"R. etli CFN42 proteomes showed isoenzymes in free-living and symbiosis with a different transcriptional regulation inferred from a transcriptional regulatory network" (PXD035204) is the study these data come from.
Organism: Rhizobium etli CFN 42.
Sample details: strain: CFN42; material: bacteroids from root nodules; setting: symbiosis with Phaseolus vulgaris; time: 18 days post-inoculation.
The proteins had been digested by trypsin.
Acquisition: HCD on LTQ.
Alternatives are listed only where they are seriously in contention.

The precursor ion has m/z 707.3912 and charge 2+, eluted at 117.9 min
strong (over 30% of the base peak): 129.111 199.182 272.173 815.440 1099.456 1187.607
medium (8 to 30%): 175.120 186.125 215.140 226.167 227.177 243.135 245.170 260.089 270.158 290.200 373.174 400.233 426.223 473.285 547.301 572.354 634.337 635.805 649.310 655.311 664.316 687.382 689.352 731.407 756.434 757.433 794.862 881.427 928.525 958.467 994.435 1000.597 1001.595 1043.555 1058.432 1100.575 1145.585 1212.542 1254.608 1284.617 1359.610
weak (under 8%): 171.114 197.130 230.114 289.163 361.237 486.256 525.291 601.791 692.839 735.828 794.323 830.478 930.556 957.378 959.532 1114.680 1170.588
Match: LLSGDIQDVNALR 99%
Molecular formula: C60H104N18O21; Calculated monoisotopic mass: 1412.7623 Da; Error: +3.9 ppm; Explained intensity: 37%; Cleavages seen: 9 of 12; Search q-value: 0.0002; Source protein: Hypothetical conserved protein (RHE_CH01997, Q2K8Q4); Order not fixed by the main ion series: N10-L12
Matched peaks: y1 175.120, y4 473.285, y5 572.354, y6 687.382, y7 815.440, y8 928.525, y9 1043.555, y10 1100.575, y11 1187.607, b2 227.177, b5 486.256, y11-NH3 1170.588, a2 199.182, SGD internal 260.089, LSGD internal 373.174